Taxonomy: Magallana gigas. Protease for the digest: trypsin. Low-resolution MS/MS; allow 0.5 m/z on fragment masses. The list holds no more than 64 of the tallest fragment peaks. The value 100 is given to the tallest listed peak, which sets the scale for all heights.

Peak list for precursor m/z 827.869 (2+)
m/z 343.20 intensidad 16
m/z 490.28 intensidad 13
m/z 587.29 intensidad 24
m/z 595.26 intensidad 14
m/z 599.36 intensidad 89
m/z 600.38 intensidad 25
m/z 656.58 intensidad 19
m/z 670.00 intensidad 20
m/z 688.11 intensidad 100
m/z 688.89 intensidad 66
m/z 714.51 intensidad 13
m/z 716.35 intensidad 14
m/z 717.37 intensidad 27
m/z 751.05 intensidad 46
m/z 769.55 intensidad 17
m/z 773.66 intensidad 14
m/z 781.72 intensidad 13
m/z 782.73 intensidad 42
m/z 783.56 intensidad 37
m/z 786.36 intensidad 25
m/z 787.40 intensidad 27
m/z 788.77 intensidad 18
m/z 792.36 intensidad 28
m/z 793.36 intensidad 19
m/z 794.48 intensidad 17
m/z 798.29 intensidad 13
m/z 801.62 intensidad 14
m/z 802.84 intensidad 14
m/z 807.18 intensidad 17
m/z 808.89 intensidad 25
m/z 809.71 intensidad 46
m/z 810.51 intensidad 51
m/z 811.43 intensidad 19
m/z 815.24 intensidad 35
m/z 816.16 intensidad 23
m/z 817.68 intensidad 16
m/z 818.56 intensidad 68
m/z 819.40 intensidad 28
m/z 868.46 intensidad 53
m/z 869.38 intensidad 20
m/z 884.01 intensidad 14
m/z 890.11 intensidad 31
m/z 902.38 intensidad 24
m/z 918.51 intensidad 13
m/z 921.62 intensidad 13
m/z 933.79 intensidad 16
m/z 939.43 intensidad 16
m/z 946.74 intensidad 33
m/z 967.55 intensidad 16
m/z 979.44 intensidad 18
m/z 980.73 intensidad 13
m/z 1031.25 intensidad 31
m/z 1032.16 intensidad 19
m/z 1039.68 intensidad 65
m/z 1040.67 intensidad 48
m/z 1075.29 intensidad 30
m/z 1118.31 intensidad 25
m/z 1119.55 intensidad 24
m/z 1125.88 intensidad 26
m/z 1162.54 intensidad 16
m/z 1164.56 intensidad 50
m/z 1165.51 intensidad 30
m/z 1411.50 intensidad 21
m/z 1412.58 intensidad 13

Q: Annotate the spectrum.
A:
587.29 y5
716.35 y6 +E
787.40 y7 +A
902.38 y8 +D
1031.25 y9 +E
1162.54 y10 +M
868.46 b7
939.43 b8 +A
1411.50 b12
818.56 precursor-H2O 2+
869.38 b7 isotope
1032.16 y9 isotope
1412.58 b12 isotope

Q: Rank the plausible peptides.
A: SYLEMEDAENTQPK, probability 99%

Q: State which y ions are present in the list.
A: y5, y6, y7, y8, y9 and y10.

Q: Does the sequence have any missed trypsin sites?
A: The peptide contains none.

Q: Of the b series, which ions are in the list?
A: b7, b8 and b12.

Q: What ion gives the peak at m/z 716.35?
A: The identity of the m/z 716.35 peak is y6: the last 6 residues (ENTQPK), charge 1+.